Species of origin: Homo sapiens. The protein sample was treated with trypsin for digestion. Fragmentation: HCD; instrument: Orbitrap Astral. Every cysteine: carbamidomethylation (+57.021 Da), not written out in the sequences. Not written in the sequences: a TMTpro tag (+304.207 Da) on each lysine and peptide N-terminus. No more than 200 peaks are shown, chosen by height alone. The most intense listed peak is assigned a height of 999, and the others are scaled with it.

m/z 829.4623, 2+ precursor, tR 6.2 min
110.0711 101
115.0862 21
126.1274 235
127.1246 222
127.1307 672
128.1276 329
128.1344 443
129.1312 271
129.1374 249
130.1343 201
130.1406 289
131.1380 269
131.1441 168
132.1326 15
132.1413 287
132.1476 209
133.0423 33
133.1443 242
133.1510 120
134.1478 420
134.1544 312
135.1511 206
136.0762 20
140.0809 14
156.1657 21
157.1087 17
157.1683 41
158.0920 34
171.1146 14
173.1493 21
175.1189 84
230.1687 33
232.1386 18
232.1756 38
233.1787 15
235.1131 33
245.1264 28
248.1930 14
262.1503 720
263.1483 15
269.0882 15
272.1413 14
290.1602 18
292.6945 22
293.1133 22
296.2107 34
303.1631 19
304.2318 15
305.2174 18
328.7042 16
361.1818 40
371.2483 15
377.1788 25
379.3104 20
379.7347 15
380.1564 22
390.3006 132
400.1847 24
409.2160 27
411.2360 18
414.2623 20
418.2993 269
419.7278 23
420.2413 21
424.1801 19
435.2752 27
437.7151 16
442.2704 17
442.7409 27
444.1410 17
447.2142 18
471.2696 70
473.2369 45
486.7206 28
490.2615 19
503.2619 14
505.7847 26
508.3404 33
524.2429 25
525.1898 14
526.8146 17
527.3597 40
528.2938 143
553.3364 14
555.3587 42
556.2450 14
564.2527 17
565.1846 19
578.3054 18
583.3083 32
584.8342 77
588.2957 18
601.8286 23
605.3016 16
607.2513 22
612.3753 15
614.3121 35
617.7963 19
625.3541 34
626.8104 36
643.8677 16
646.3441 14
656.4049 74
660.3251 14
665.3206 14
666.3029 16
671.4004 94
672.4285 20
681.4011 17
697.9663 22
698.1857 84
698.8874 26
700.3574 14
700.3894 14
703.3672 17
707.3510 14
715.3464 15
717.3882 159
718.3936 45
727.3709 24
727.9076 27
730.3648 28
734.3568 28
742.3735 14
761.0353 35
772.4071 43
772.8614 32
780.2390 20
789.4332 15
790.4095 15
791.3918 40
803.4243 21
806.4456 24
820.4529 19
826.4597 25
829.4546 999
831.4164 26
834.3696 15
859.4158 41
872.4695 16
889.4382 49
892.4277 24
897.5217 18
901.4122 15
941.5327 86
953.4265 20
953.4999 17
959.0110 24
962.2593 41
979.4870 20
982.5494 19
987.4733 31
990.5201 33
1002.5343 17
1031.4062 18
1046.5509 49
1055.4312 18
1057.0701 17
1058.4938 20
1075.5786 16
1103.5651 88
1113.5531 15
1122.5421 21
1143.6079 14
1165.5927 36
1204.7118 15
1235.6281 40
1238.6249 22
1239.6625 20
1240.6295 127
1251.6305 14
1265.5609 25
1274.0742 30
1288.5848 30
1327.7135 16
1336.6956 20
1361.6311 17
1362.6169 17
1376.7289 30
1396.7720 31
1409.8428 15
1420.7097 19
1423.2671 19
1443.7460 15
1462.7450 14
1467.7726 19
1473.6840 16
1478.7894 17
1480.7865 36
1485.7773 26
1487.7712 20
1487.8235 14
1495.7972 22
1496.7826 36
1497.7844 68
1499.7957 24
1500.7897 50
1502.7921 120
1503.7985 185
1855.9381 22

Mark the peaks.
{"175.1189": "y1 +R", "262.1503": "y2 +S", "377.1788": "y3 +D", "490.2615": "y4 +L", "717.3882": "y6 +NL", "889.4382": "y8 +GD", "1002.5343": "y9 +L", "1103.5651": "y10 +T", "1240.6295": "y11 +H", "418.2993": "b1 +L", "555.3587": "b2 +H", "656.4049": "b3 +T", "941.5327": "b6 +LGD", "471.2696": "b6²⁺", "528.2938": "b7²⁺ +N", "584.8342": "b8²⁺ +L", "1396.7720": "b10 +LD", "698.8874": "b10²⁺", "157.1087": "y1-H2O", "158.0920": "y1-NH3", "245.1264": "y2-NH3", "473.2369": "y4-NH3", "700.3574": "y6-NH3", "390.3006": "a1", "527.3597": "a2", "820.4529": "precursor-H2O²⁺", "171.1146": "int. LG", "400.1847": "int. LGDN", "409.2160": "int. HTLG", "110.0711": "imm. H", "126.1274": "reporter ion", "127.1246": "reporter ion", "127.1307": "reporter ion", "128.1276": "reporter ion", "128.1344": "reporter ion", "129.1312": "reporter ion", "129.1374": "reporter ion", "130.1343": "reporter ion", "130.1406": "reporter ion", "131.1380": "reporter ion", "131.1441": "reporter ion", "132.1413": "reporter ion", "132.1476": "reporter ion", "133.1443": "reporter ion", "133.1510": "reporter ion", "134.1478": "reporter ion", "134.1544": "reporter ion", "135.1511": "reporter ion", "718.3936": "y6 iso1"}

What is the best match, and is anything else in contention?
1. LHTLGDNLLDSR | near certain, 99%